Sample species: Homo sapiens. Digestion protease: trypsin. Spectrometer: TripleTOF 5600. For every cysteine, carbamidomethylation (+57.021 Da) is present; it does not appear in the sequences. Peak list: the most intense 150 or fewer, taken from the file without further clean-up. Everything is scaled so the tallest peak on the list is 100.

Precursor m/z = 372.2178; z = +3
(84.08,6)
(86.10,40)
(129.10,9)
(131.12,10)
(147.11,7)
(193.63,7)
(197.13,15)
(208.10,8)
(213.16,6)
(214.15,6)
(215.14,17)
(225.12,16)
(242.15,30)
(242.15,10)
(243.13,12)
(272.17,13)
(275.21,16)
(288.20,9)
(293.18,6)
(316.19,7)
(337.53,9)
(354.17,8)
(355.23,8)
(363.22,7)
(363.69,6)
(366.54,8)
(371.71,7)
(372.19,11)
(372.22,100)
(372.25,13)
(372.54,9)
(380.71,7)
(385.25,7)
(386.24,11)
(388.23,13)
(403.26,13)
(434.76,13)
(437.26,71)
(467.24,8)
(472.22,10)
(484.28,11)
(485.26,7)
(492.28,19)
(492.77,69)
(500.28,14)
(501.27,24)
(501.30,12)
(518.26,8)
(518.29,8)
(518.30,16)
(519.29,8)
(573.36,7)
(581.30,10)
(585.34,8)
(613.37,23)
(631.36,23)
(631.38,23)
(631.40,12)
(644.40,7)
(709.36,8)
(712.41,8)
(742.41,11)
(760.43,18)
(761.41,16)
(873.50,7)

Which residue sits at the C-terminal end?
Lysine, symbol K.

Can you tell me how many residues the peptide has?
9 residues long.

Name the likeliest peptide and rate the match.
LQLEIDQKK [almost certain]

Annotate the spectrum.
147.11 (y1), 275.21 (y2), 403.26 (y3), 518.29 (y4), 631.38 (y5), 316.19 (y5(2+)), 760.43 (y6), 380.71 (y6(2+)), 873.50 (y7), 437.26 (y7(2+)), 242.15 (b2), 355.23 (b3), 484.28 (b4), 129.10 (y1-H2O), 385.25 (y3-H2O), 386.24 (y3-NH3), 193.63 (y3-NH3(2+)), 500.28 (y4-H2O), 501.27 (y4-NH3), 613.37 (y5-H2O), 742.41 (y6-H2O), 492.28 (y8-H2O(2+)), 492.77 (y8-NH3(2+)), 225.12 (b2-NH3), 467.24 (b4-NH3), 366.54 (p-NH3(3+)), 372.22 (p(3+)), 372.19 (DQK internal), 84.08 (imm(K-NH3)), 86.10 (imm(L/I))

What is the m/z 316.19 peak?
The ion at m/z 316.19 is y5(2+), corresponding to the last 5 residues (IDQKK), charge 2+.

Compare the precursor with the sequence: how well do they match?
Against the calculated m/z of 372.2204, the error is -7.0 ppm.